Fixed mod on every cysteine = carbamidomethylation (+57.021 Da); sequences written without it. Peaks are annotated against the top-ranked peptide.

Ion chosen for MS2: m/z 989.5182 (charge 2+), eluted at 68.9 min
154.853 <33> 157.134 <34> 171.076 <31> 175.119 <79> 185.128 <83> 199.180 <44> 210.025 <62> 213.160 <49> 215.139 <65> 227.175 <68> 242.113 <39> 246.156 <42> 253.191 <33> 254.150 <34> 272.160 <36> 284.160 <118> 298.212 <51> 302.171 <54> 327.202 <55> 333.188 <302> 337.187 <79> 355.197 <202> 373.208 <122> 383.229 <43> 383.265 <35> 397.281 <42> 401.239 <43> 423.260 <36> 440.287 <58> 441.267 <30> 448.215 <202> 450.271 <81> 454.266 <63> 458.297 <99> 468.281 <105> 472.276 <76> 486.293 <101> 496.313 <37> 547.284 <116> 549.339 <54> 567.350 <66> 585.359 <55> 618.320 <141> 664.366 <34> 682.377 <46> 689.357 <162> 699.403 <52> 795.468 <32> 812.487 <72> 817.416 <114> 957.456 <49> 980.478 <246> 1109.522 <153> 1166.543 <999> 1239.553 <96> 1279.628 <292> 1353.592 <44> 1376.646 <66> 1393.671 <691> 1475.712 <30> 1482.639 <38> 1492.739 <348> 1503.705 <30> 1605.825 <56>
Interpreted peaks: a2 (157.134) | y1 (175.119) | b2 (185.128) | LV internal (213.160) | TL internal (215.139) | y2 (246.156) | b3-H2O (254.150) | b3 (272.160) | STL-H2O internal (284.160) | STL internal (302.171) | LVN internal (327.202) | y3 (333.188) | b4-H2O (355.197) | b4 (373.208) | STLV internal (401.239) | LVNL internal (440.287) | y4 (448.215) | a5 (458.297) | b5-H2O (468.281) | b5 (486.293) | y5 (547.284) | b6-H2O (567.350) | b6 (585.359) | y6 (618.320) | b7-NH3 (682.377) | y7 (689.357) | b7 (699.403) | b8-NH3 (795.468) | b8 (812.487) | y8 (817.416) | y9 (980.478) | y10 (1109.522) | y11 (1166.543) | y12 (1279.628) | y13-NH3 (1376.646) | y13 (1393.671) | y14-NH3 (1475.712) | y14 (1492.739) | y15 (1605.825)
Interpretation: LASTLVNLGEYQAAVDSAR
Conf.: firm, 99%
Mods: none
Molecular formula: C85H140N24O30
Theoretical neutral mass: 1977.0167 Da
Intensity explained: 82%
Bonds covered: 17 of 18
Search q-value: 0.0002

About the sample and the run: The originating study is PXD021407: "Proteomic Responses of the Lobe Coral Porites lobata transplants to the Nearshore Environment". Sample species: Porites lobata. Experimental condition: material: coral fragment; extract: host S9 post-mitochondrial protein fraction, tryptic digest. Proteins were cut into peptides with trypsin. Spectra were recorded on Q Exactive using HCD fragmentation.